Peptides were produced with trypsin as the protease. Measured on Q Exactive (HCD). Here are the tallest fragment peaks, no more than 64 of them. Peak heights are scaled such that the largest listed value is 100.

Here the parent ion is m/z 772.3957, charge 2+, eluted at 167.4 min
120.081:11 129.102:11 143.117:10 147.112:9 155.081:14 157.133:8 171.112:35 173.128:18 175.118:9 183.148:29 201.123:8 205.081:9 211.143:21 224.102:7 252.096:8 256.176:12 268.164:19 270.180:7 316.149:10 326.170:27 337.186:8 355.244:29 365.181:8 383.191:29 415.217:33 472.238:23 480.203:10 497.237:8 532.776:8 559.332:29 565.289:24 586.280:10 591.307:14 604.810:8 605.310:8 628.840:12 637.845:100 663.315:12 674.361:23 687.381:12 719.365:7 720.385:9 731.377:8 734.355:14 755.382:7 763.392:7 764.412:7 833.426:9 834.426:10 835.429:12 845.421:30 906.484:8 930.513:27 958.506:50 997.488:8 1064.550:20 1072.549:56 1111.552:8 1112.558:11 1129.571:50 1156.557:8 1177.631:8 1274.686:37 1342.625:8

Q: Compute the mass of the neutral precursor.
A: The neutral mass is 1542.777 Da, from (m/z − 1.00728) × 2.

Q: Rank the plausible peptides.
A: RVVGFN(deam)GNINGPLDA
Estimated probability: 99%
Close rivals: none

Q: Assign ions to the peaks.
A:
imm(F) 120.081
int(GP) 155.081
int(PL-28) 183.148
y_2 205.081
int(PL) 211.143
b_2 256.176
int(GPL) 268.164
int(PLD) 326.170
b_3 355.244
int(GPLD) 383.191
y_4 415.217
y_5 472.238
b_5 559.332
b_11^2 565.289
y_6 586.280
b_12-18^2 604.810
b_12-18^2 isotope 605.310
b_6 674.361
b_7 731.377
p-18^2 763.392
b_8 845.421
a_9 930.513
b_9 958.506
b_10 1072.549
b_11-18 1111.552
b_11-18 isotope 1112.558
b_11 1129.571

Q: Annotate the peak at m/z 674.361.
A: That peak, m/z 674.361, is b_6: the first 6 residues (RVVGFN), charge 1+.